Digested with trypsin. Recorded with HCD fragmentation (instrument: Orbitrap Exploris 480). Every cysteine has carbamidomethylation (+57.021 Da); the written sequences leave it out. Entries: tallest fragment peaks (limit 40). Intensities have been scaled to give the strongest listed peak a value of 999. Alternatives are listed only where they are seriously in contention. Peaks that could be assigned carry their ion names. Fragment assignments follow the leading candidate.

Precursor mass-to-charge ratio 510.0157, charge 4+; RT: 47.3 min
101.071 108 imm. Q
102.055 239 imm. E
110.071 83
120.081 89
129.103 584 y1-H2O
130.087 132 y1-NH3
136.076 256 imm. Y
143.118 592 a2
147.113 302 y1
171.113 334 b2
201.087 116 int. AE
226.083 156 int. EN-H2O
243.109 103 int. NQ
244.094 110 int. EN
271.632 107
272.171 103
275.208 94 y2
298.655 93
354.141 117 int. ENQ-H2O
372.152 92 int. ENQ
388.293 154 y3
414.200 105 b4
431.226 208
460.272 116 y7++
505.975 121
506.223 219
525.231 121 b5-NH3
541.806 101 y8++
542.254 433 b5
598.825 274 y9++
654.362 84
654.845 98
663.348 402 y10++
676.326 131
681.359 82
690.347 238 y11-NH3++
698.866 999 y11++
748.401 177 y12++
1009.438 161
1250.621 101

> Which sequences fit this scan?
AVENQVAENYYRPDLKK
Probability correct: 0.99

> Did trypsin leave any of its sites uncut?
1, namely after K16.